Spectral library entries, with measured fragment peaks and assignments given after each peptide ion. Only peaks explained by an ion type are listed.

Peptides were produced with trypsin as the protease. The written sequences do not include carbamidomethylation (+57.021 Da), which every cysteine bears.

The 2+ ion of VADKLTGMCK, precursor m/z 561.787
84.0813   54 (imm. K-NH3)
86.0970   39 (imm. L/I)
101.1072   7 (imm. K)
104.0529   11 (imm. M)
129.1023   100 (y1-H2O)
130.0863   25 (y1-NH3)
133.0434   12 (imm. C(cam))
143.1179   32 (a2)
147.1128   54 (y1)
171.1129   34 (b2)
244.1285   18 (int(DK))
307.1442   20 (y2)
315.1650   7 (int(ADK))
419.2208   17 (y7(2+))
476.7329   26 (y8(2+))
495.2040   16 (y4)
512.2518   28 (y9(2+))
527.3207   8 (b5)
552.7815   8 (precursor-H2O(2+))
596.2510   37 (y5)
709.3356   35 (y6)
816.4178   7 (b8)
837.4364   13 (y7)
952.4597   19 (y8)
1023.4884   8 (y9)
Certainty: confident, 99%